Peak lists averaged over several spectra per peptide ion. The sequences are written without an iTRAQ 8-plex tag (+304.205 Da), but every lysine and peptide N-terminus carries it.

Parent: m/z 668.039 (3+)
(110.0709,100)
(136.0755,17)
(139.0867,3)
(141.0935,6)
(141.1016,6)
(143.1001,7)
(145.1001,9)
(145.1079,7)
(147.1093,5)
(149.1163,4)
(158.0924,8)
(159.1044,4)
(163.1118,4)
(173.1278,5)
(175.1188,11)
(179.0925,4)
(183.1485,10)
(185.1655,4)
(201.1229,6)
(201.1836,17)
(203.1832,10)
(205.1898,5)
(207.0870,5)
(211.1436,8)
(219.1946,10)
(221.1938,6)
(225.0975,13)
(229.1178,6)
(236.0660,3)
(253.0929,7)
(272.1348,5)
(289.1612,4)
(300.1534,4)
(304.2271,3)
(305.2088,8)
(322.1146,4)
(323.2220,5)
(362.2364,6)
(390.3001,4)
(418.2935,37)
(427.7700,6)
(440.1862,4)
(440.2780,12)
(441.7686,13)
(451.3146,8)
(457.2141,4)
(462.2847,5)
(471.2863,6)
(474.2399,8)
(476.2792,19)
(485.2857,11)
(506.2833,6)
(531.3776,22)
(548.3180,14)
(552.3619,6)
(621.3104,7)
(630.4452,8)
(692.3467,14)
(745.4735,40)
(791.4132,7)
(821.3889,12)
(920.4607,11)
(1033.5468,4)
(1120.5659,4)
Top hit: ILVDHSIVEAFGQGGR (99%)
Formula: C82[13C]7H144N25[15N]O26; Monoisotopic mass: 2001.0950 Da; Matched intensity: 62%; Cleavages seen: 13 of 15; Species: Arabidopsis thaliana; Residues the ladder does not order: G12-Q13
Peaks accounted for: 110.0709 is Imm-H, 158.0924 is y1-NH3, 173.1278 is internal SI-CO, 175.1188 is y1, 201.1229 is internal SI, 207.0870 is internal HS-H2O, 225.0975 is internal HS, 229.1178 is internal VE, 253.0929 is internal DH, 272.1348 is y3-NH3, 289.1612 is y3, 300.1534 is internal VEA, 305.2088 is cleaved tag, 390.3001 is a1, 418.2935 is b1, 441.7686 is b5^2, 457.2141 is y5-NH3, 474.2399 is y5, 476.2792 is b6-H2O^2, 485.2857 is b6^2, 531.3776 is b2, 621.3104 is y6, 630.4452 is b3, 692.3467 is y7, 745.4735 is b4, 821.3889 is y8, 920.4607 is y9, 1033.5468 is y10, 1120.5659 is y11

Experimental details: The sample derives from Arabidopsis thaliana. Fragmentation | HCD.